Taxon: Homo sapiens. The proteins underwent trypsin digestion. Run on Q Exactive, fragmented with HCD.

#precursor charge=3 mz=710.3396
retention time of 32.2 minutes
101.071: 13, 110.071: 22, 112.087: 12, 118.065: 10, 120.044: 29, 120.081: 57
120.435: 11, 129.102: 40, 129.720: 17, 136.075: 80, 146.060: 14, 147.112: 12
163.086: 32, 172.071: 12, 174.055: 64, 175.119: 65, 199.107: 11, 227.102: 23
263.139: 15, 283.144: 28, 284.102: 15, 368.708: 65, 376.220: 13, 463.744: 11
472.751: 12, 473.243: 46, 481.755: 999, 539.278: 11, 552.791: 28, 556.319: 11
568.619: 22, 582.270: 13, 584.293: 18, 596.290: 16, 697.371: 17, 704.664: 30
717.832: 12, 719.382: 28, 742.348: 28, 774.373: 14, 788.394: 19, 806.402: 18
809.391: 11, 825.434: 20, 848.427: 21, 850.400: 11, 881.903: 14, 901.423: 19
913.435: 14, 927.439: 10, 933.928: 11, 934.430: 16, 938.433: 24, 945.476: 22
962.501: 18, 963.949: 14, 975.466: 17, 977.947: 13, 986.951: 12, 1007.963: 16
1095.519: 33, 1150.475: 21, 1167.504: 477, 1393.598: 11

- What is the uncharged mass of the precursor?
  2127.997 Da, calculated as (m/z − 1.00728) × 3.

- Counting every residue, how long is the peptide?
  16 residues.

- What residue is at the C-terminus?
  That is arginine (R).

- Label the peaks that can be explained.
  * 112.09 = R-NH3 immonium
* 120.08 = F immonium
* 136.08 = Y immonium
* 175.12 = y1
* 199.11 = internal-PE-CO
* 227.10 = internal-PE
* 283.14 = a2
* 368.71 = y5++
* 472.75 = y7-H2O++
* 473.24 = y7-NH3++
* 481.76 = y7++
* 556.32 = y4-NH3
* 568.62 = y13+++
* 582.27 = b4
* 596.29 = y9++
* 704.66 = precursor-NH3+++
* 717.83 = y11++
* 719.38 = y5-NH3
* 774.37 = y12++
* 788.39 = internal-PEYIRE
* 809.39 = b6
* 848.43 = y6-NH3
* 901.42 = y14-NH3++
* 938.43 = b7
* 945.48 = y7-NH3
* 962.50 = y7
* 977.95 = b15++
* 1150.48 = b9-NH3
* 1167.50 = b9
* 1393.60 = b11

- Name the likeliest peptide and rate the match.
  YFDRINENDPEYIRER
Confidence in the match: very strong